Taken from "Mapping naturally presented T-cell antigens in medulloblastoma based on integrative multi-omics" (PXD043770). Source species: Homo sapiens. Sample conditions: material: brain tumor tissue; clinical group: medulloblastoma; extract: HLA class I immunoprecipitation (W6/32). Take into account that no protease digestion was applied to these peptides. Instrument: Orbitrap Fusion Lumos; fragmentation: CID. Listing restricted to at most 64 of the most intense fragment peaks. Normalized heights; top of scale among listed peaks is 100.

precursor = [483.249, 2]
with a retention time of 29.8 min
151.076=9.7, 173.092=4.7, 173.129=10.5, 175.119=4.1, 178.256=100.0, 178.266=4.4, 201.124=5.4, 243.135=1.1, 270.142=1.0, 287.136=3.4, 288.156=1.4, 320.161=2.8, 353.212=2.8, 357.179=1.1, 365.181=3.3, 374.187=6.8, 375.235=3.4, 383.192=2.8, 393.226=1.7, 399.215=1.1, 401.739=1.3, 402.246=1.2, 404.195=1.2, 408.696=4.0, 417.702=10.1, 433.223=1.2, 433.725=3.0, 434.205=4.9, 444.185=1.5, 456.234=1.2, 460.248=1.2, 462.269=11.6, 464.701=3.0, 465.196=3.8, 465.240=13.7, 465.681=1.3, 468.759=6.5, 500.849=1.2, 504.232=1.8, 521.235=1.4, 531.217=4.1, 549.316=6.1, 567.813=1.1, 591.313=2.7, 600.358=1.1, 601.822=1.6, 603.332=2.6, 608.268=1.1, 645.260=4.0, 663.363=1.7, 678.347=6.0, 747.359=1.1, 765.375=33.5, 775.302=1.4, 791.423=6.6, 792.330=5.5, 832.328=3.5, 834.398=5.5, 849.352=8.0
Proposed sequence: SLSSESSRL 99%
Intensity explained: 32%
Cleavages seen: 6 of 8
Species: Homo sapiens
Measured neutral mass: 964.483 Da
Peak annotations:
| m/z | ion |
|---|---|
| 173.13 | a2 |
| 201.12 | b2 |
| 270.14 | b3-H2O |
| 288.16 | b3 |
| 357.18 | b4-H2O |
| 374.19 | y7-H2O^2+ |
| 375.24 | y3 |
| 383.19 | y7^2+ |
| 408.70 | b8-H2O^2+ |
| 417.70 | b8^2+ |
| 462.27 | y4 |
| 504.23 | b5 |
| 591.31 | y5 |
| 678.35 | y6 |
| 747.36 | y7-H2O |
| 765.38 | y7 |
| 834.40 | b8 |